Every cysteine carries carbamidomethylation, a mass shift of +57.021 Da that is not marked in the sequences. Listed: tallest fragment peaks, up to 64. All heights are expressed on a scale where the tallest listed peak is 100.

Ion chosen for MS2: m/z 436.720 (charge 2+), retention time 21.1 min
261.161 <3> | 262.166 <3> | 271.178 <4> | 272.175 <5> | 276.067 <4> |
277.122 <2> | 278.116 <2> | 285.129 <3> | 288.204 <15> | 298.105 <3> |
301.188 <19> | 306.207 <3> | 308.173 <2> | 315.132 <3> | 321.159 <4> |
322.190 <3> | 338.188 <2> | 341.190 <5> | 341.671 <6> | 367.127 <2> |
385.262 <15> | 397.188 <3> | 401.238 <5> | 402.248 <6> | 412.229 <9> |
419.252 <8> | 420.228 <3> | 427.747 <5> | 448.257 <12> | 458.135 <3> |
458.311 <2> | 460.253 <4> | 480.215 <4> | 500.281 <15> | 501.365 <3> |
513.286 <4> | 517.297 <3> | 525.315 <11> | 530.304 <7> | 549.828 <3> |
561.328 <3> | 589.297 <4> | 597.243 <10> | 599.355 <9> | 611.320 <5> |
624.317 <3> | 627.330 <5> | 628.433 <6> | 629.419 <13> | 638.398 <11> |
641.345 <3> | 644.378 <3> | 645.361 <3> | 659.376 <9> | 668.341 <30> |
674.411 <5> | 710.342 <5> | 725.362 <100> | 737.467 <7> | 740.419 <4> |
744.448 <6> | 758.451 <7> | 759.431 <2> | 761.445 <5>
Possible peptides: {"FGGYFGPK": "99%"}
Modified residues: none
Molecular formula: C44H57N9O10
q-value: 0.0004
Protein: Membrane protein insertase YidC (yidC, Q1CVG1)
Residues: 334-341
Species: Myxococcus xanthus
Observed mass: 871.425 Da
Peak labels: 278.116 [internal-GGY], 301.188 [y3], 448.257 [y4], 611.320 [y5], 668.341 [y6], 725.362 [y7]

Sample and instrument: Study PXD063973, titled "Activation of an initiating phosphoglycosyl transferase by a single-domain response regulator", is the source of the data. Taxon: Myxococcus xanthus DK 1622. Conditions of this sample: strain: DK1622 background; material: cells. enzyme=trypsin. Precursors were fragmented using HCD; instrument: Orbitrap Exploris 480.